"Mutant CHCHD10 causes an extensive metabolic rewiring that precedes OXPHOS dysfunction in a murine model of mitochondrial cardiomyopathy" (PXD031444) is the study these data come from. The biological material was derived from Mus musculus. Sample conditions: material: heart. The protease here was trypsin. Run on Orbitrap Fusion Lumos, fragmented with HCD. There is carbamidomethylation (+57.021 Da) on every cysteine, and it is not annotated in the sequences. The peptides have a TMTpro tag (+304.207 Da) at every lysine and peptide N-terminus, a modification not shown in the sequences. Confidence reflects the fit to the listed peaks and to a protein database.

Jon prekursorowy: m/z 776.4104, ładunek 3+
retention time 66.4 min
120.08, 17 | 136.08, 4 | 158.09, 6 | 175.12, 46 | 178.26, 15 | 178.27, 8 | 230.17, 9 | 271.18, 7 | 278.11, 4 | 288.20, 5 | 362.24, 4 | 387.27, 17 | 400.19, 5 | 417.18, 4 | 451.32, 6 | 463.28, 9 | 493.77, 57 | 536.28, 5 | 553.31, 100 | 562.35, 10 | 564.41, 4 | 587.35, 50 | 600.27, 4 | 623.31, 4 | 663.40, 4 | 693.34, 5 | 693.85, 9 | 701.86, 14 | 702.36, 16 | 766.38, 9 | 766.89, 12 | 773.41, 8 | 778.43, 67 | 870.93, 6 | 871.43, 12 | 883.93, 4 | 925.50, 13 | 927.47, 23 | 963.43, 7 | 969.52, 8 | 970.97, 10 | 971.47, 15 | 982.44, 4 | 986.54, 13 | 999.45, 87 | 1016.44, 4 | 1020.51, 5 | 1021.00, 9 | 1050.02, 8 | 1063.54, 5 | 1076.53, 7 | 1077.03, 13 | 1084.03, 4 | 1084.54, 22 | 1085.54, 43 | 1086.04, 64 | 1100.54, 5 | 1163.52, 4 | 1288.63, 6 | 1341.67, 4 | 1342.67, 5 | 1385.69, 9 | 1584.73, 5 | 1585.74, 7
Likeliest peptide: GTVTDFPGFDGRADAEVLR, probability 0.90
Chemical formula: C96[13C]7H160N26[15N]2O33
Calculated monoisotopic mass: 2326.1878 Da
Share of listed intensity explained: 53%
Backbone bonds with an ion: 12 of 18
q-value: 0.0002
Measured neutral mass: 2326.209 Da
Ions assigned: 120.08: imm F, 158.09: y1-NH3+, 175.12: y1+, 271.18: y2-NH3+, 288.20: y2+, 362.24: b1+, 387.27: y3+, 400.19: int DGRA, 417.18: int DFPG, 463.28: b2+, 493.77: y9++, 562.35: b3+, 587.35: y5+, 663.40: b4+, 693.34: y13-NH3++, 693.85: y13-NH3++ iso1, 701.86: y13++, 702.36: y13++ iso1, 766.38: y14-H2O++, 766.89: y14-H2O++ iso1, 773.41: y7+, 778.43: b5+, 870.93: b14++, 871.43: b14++ iso1, 925.50: b6+, 969.52: y9-NH3+, 970.97: b16++, 971.47: b16++ iso1, 986.54: y9+, 1020.51: b17++, 1021.00: b17++ iso1, 1084.54: y10-NH3+, 1288.63: y12-NH3+, 1341.67: b10+, 1342.67: b10+ iso1, 1385.69: y13-NH3+